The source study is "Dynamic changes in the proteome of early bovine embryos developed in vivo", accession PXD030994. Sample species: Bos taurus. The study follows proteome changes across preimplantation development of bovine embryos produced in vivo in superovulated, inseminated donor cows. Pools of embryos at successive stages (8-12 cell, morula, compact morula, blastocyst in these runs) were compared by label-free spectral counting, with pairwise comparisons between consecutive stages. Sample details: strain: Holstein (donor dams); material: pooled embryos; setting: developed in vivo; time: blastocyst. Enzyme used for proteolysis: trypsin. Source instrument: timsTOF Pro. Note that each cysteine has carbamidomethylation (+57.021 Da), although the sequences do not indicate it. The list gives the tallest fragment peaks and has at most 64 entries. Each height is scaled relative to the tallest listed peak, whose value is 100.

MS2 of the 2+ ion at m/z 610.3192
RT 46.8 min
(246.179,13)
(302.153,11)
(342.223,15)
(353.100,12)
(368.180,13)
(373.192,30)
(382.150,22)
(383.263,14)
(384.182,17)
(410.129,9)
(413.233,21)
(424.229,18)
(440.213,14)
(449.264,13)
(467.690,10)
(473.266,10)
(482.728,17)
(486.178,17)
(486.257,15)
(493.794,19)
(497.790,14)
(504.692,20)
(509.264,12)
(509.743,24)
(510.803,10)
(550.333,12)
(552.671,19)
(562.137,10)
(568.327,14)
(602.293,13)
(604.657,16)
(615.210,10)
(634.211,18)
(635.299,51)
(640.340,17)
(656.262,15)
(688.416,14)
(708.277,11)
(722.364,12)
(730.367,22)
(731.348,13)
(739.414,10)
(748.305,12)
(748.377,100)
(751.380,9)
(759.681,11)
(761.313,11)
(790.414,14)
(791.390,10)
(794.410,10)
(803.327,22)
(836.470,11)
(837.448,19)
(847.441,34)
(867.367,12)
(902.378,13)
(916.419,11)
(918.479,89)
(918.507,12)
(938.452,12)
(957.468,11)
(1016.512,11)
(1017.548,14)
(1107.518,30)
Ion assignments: [(635.299, "y5"), (748.377, "y6"), (847.441, "y7"), (424.229, "y7 2+"), (918.479, "y8"), (1017.548, "y9"), (302.153, "b3"), (373.192, "b4"), (730.367, "y6-H2O"), (731.348, "y6-NH3"), (383.263, "VAVL internal")]
Candidates, best first:
1. MAVAVLEETTR - firm
Modifications: none
Error: -3.3 ppm
Intensity explained: 35%
Cleavages seen: 5 of 10
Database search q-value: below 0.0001
From protein: E3 SUMO-protein ligase RanBP2 (RANBP2, P48820)
Residues: 332-342
Protein's organism: Bos taurus
Precursor neutral mass: 1218.624 Da